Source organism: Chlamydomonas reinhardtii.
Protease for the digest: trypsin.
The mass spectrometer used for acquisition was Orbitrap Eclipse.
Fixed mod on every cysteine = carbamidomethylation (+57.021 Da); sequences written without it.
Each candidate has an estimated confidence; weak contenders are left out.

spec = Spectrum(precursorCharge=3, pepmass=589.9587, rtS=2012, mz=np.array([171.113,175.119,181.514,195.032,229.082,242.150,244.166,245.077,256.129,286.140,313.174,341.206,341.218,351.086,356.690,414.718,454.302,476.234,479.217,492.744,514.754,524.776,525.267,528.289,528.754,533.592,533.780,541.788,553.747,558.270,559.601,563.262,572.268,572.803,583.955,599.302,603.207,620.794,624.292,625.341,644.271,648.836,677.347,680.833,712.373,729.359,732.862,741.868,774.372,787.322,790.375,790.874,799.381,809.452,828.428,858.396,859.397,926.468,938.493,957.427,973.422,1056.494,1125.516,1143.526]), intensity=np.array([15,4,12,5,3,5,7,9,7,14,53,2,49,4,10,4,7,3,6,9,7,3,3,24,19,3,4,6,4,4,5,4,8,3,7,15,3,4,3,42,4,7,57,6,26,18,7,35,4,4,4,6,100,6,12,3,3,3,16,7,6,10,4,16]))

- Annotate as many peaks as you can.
  b2 = 171.113, y1 = 175.119, internal-DE = 245.077, b3 = 286.140, y5++ = 313.174, y6++ = 356.690, b9++ = 479.217, y4 = 528.289, b10++ = 528.754, y9++ = 541.788, b11-H2O++ = 563.262, b11++ = 572.268, parent-H2O+++ = 583.955, y10++ = 599.302, b12++ = 620.794, y5 = 625.341, y11++ = 648.836, y12++ = 677.347, y6 = 712.373, y13-H2O++ = 732.862, y13++ = 741.868, y14-H2O++ = 790.375, y14-NH3++ = 790.874, y14++ = 799.381, y8 = 926.468, b9 = 957.427, b10 = 1056.494, b11-H2O = 1125.516, b11 = 1143.526

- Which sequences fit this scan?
  GLDEGVDRDVSPPQQR, probability 99%